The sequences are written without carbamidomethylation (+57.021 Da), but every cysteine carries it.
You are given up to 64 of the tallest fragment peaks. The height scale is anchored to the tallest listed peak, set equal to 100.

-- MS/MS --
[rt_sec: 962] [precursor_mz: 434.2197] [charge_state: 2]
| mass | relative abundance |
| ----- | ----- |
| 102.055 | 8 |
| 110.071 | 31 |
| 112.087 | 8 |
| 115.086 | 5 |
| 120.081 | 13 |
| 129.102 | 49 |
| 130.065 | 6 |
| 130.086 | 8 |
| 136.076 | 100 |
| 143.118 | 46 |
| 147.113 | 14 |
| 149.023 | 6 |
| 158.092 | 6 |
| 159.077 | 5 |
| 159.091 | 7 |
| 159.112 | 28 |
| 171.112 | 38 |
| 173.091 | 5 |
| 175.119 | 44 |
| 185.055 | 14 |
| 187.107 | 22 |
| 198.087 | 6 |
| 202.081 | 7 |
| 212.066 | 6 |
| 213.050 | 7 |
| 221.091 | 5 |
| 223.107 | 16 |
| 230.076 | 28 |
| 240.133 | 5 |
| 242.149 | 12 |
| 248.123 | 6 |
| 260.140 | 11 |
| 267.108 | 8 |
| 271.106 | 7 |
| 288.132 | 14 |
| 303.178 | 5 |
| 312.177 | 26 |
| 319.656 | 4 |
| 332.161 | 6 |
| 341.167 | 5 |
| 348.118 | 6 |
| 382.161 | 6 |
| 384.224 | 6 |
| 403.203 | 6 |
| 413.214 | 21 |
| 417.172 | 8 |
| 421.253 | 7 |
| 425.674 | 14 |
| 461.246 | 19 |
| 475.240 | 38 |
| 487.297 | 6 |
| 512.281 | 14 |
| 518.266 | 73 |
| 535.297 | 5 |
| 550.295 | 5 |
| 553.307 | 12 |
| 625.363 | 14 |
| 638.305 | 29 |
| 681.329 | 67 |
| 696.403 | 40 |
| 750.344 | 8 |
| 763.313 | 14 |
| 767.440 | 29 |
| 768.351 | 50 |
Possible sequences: {"VSYGGTGAR": "99%"}
PTMs: none
Calculated mass: 866.4246 Da
Error: +0.2 ppm
Cleavages seen: 5 of 8
Residues the ladder does not order: V1-S2, G5-T6, G7-A8
Assigned peaks:
mz,ion
112.087,imm. R-NH3
136.076,imm. Y
158.092,y1-NH3
159.112,a2
175.119,y1
187.107,b2
303.178,y3
332.161,b3-H2O
341.167,y7 2+
461.246,y5
518.266,y6
681.329,y7
750.344,y8-H2O
Likely co-fragmented peptide: VAALVHEK, charge 2, m/z 433.76; its peaks: y1 147.113, b2 171.112, b3 242.149, y3 413.214, y4 512.281, y5 625.363, y6 696.403, y7 767.440

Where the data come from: Derived from Marchantia polymorpha. Sample details: run type: fraction series; material: thallus with rhizoids; pooled conditions: Tak-1, Tak-2, Mpfer-1, Mpmri-1; extract: strong cation exchange fractionation; fraction: SCX fraction 8. Digested with trypsin. Tandem mass spectra were obtained on Q Exactive Plus by means of HCD fragmentation.